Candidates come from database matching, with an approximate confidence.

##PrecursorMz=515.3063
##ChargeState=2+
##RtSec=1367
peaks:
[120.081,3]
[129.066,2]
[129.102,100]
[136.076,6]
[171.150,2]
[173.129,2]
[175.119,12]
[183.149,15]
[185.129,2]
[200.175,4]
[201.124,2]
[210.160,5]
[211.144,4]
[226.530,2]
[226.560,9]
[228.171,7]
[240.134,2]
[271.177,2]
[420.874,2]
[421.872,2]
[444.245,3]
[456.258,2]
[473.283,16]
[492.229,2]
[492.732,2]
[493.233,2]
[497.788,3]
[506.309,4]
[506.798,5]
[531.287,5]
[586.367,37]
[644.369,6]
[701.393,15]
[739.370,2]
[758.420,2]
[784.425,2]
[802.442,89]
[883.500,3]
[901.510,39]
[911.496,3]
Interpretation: KVTDIGQLR, 99%
Molecular formula: C44H80N14O14
Theoretical neutral mass: 1028.5978 Da
Explained intensity: 58%
Backbone bonds with an ion: 6 of 8
Order taken from the database: G6-L8
Fragment ions:
- 173.13: internal VT-CO
- 175.12: y1
- 200.18: a2
- 201.12: internal VT
- 210.16: b2-H2O
- 211.14: b2-NH3
- 228.17: b2
- 271.18: y2-NH3
- 444.25: b4
- 456.26: y4-NH3
- 473.28: y4
- 506.80: prec-NH3²⁺
- 586.37: y5
- 701.39: y6
- 784.43: y7-H2O
- 802.44: y7
- 883.50: y8-H2O
- 901.51: y8

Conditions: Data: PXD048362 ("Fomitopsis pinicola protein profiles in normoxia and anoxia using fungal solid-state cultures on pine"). Sample from Fomitopsis pinicola. Enzyme: trypsin. The measurements were made on Orbitrap Exploris 480.